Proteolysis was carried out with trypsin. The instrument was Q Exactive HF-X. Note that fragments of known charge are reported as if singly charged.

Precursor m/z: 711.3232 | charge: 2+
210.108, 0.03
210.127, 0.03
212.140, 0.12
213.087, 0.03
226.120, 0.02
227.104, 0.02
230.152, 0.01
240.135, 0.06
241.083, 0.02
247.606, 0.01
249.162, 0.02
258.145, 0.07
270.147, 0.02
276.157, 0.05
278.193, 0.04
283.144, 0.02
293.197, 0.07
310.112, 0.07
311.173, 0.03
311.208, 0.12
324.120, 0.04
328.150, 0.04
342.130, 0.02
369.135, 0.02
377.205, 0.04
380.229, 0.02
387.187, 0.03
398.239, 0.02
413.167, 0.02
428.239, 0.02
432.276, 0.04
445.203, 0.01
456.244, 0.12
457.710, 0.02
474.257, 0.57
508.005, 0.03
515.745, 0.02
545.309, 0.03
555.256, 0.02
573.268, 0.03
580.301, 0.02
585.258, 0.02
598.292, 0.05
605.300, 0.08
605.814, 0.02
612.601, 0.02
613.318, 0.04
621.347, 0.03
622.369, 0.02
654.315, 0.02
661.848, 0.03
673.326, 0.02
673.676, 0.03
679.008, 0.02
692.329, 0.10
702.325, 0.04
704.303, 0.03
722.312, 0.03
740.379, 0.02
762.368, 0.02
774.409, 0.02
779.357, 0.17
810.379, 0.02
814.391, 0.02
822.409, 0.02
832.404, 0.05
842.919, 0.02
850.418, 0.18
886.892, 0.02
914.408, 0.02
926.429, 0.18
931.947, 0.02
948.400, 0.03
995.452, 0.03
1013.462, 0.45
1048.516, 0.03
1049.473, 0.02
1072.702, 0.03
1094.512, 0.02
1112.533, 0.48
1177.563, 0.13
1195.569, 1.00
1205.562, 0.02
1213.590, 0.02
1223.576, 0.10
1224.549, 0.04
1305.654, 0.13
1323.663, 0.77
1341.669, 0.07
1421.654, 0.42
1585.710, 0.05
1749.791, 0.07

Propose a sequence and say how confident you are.
KT(ph)VSFSSMPTEK - fairly confident, 95% or KTVS(ph)FSSMPTEK - doubtful, 5%

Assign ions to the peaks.
y11-H3PO4 = 1195.569 | y4 = 474.257 | y10 = 1112.533 | y9 = 1013.462 | precursor = 1421.654 | y8 = 926.429 | b8-H3PO4 = 850.418 | y7 = 779.357 | b11-H3PO4 = 1177.563 | b3-H3PO4 = 311.208 | y4-H2O = 456.244 | b2-H3PO4 = 212.140 | y6 = 692.329 | y5 = 605.300 | y2-H2O = 258.145 | b2 = 310.112 | y2 = 276.157 | y11-H3PO4++ = 598.292 | y3 = 377.205 | precursor-H2O++ = 702.325 | int(PTE) = 328.150 | b8 = 948.400 | b5-H3PO4 = 545.309 | b10-H3PO4 = 1048.516 | y9-H2O = 995.452 | y10-H2O = 1094.512 | b4-H3PO4 = 398.239

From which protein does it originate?
Inactive phospholipase C-like protein 2 (PLCL2, Q9UPR0), residues 120 to 131.

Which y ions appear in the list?
y2, y3, y4, y5, y6, y7, y8, y9 and y10.